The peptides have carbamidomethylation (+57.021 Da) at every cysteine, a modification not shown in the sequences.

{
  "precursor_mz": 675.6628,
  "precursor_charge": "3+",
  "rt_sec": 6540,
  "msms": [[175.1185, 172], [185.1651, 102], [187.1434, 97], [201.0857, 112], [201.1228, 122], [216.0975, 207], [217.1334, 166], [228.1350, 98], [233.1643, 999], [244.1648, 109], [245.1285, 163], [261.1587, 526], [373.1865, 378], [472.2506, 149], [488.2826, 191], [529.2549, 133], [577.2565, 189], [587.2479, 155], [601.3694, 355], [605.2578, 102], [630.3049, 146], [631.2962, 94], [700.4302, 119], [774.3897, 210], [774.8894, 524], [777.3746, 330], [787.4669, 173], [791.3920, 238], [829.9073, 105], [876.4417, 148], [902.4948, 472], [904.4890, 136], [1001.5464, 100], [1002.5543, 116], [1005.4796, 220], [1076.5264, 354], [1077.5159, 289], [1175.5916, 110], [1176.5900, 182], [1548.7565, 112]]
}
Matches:
* IFYPDLEEVQTLDDTAR | fairly high
Molecular formula: C90H137N21O32
Calculated mass: 2023.9739 Da
Bond coverage: 4 of 16
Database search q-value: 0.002
Protein match: Deoxyuridine 5'-triphosphate nucleotidohydrolase (Dut, A0A8C2LUG0)
Residues: 176-192
Protein's organism: Cricetulus griseus
Ions assigned:
- 175.1185: y1+
- 577.2565: y5+
- 791.3920: y7+
- 261.1587: b2+
- 233.1643: a2+
Likely interfering peptide: FLSQPFQVAEVFTGHMGK [z=3] - y5+ 529.2549, y6+ 630.3049, y7+ 777.3746, y8+ 876.4417, y9+ 1005.4796, y10+ 1076.5264, y11+ 1175.5916

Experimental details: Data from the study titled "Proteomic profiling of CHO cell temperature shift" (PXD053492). Material from Cricetulus griseus was analysed. Experimental condition: strain: CHO-K1 (monoclonal antibody producing); material: cells; medium: SFM-II; treatment: 37 °C (no shift). Protease for the digest: trypsin. These are HCD spectra acquired on Orbitrap Eclipse.